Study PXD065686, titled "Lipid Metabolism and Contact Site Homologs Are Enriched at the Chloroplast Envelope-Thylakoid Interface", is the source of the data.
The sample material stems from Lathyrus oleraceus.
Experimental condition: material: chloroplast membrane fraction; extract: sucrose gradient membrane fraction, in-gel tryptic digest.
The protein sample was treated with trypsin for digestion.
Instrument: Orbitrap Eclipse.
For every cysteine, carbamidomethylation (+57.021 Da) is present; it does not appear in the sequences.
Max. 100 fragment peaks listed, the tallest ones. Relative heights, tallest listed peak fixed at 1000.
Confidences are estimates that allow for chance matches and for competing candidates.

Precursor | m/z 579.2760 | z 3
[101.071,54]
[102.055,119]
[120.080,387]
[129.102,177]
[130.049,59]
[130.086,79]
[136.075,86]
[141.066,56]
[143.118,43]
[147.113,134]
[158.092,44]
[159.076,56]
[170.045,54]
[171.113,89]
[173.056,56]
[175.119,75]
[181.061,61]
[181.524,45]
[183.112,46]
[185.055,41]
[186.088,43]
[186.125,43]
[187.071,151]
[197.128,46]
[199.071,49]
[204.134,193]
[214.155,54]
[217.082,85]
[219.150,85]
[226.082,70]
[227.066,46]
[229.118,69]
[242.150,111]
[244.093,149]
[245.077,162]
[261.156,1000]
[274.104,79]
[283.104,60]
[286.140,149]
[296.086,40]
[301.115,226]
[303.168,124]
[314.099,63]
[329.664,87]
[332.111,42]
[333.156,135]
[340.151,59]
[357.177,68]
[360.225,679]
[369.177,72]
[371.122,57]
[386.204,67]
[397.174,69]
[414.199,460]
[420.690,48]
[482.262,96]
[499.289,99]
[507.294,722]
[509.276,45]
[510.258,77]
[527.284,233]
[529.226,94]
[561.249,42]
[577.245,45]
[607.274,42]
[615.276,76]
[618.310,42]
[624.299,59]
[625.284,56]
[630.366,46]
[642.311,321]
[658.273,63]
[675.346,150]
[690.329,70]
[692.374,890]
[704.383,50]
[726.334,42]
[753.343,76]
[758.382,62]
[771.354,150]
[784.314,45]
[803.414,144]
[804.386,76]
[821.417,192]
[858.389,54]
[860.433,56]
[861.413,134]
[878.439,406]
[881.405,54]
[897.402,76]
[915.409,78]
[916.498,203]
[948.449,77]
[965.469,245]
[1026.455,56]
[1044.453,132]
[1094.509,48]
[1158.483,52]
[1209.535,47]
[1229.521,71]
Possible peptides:
1. IGDQLDESGENAFVGGK [0.99]
PTMs: none
Molecular formula: C73H114N20O29
Calculated mass: 1734.8061 Da
Intensity explained: 81%
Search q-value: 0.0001
Protein: DUF3119 family protein (KIW84_041343, A0A9D4X9G4)
Protein positions: 140-156
Neutral mass: 1734.806 Da
Residues whose order the peaks leave open: I1-G2
Annotation: 101.07 is immonium Q, 102.06 is immonium E, 120.08 is immonium F, 129.10 is y1-H2O, 130.09 is y1-NH3, 143.12 is a2, 147.11 is y1, 158.09 is int(NA-CO), 159.08 is int(GE-CO), 171.11 is b2, 173.06 is int(GD), 186.09 is int(NA), 186.13 is y2-H2O, 187.07 is int(GE), 199.07 is int(ES-H2O), 204.13 is y2, 214.16 is int(QL-CO), 217.08 is int(ES), 227.07 is int(DE-H2O), 229.12 is int(LD), 242.15 is int(QL), 244.09 is int(DQ), 245.08 is int(DE), 261.16 is y3, 274.10 is int(ESG), 286.14 is b3, 301.12 is int(GDQ), 314.10 is int(DES-H2O), 332.11 is int(DES), 333.16 is int(NAF), 357.18 is int(DQL), 360.23 is y4, 386.20 is a4, 397.17 is b4-NH3, 414.20 is b4, 499.29 is a5, 507.29 is y5, 509.28 is b5-H2O, 510.26 is b5-NH3, 527.28 is b5, 624.30 is b6-H2O, 625.28 is b6-NH3, 642.31 is b6, 675.35 is y7-NH3, 692.37 is y7, 753.34 is b7-H2O, 771.35 is b7, 803.41 is y8-H2O, 804.39 is y8-NH3, 821.42 is y8, 858.39 is b8, 860.43 is y9-H2O, 861.41 is y9-NH3, 878.44 is y9, 897.40 is b9-H2O, 915.41 is b9, 948.45 is y10-NH3, 965.47 is y10, 1044.45 is b10, 1094.51 is y11, 1158.48 is b11, 1209.54 is y12, 1229.52 is b12